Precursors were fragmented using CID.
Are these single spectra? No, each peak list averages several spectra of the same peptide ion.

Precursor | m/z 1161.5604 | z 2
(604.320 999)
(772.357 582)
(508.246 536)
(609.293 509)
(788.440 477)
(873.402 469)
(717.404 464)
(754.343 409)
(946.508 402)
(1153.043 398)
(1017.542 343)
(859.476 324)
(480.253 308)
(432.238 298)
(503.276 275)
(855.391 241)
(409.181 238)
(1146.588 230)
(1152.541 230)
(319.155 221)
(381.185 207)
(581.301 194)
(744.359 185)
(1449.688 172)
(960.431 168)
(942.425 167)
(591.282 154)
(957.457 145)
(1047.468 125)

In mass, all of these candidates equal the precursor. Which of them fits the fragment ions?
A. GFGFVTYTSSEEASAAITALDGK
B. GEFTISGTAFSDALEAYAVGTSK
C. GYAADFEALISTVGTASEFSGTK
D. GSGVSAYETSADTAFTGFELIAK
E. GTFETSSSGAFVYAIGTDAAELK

Answer: A

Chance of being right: 0.99
Annotated peaks:
mz,ion
319.155,y(3)
381.185,a(4)
409.181,b(4)
432.238,y(4)
480.253,a(5)
503.276,y(5)
508.246,b(5)
581.301,a(6)
591.282,b(6)-18
604.320,y(6)
609.293,b(6)
717.404,y(7)
744.359,a(7)
754.343,b(7)-18
772.357,b(7)
788.440,y(8)
855.391,b(8)-18
859.476,y(9)
873.402,b(8)
942.425,b(9)-18
946.508,y(10)
957.457,y(19)^2
960.431,b(9)
1017.542,y(11)
1047.468,b(10)
1146.588,y(12)
1152.541,prec-18^2
1153.043,prec-18^2 M+1
1449.688,y(15)